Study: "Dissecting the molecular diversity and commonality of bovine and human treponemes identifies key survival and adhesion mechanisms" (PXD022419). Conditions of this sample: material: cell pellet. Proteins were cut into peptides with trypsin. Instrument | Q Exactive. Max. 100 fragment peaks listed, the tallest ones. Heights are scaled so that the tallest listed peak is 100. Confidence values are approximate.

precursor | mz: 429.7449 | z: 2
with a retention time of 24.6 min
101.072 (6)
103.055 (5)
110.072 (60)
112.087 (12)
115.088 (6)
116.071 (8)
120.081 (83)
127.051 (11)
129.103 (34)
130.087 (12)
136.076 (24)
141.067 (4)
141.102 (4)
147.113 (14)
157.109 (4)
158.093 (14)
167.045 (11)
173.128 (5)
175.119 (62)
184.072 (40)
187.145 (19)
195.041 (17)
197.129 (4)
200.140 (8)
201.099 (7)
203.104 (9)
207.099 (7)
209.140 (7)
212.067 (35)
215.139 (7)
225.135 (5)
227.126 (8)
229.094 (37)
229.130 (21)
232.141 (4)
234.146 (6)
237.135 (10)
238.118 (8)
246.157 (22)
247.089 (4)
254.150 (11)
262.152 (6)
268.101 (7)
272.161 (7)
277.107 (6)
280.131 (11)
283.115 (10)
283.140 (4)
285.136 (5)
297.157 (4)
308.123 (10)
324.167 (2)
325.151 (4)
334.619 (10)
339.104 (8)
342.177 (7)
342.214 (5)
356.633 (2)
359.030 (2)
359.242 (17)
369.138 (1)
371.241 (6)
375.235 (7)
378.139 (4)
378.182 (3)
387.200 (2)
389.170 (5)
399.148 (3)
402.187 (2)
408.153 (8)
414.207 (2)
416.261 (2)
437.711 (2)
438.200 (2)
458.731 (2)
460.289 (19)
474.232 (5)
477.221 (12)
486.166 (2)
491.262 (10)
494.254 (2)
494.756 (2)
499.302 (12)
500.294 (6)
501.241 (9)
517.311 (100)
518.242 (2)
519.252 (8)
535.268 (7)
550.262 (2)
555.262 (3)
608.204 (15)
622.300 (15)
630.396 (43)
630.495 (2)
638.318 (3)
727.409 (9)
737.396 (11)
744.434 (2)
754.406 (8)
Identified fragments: 175.119 = y1+; 246.157 = y2+; 359.242 = y3+; 460.289 = y4+; 517.311 = y5+; 630.396 = y6+; 744.434 = y7+; 229.094 = b2+; 342.177 = b3+; 157.109 = y1-H2O+; 158.093 = y1-NH3+; 229.130 = y2-NH3+; 342.214 = y3-NH3+; 499.302 = y5-H2O+; 727.409 = y7-NH3+; 212.067 = b2-NH3+; 324.167 = b3-H2O+; 325.151 = b3-NH3+; 201.099 = a2+; 254.150 = LGT-H2O internal; 272.161 = LGT internal; 112.087 = immonium R-NH3
Shortlist:
- NNLGTIAR, 0.99
Modifications: none | Formula: C35H63N13O12 | Precursor mass error: +3.9 ppm | Explained intensity: 39% | Observed mass: 857.475 Da
Likely also present: RSTSSFSC(+57.02)LSR, charge 3, m/z 429.88; its peaks: 262.152 = y2+; 375.235 = y3+; 519.252 = b5+; 535.268 = y4+; 622.300 = y5+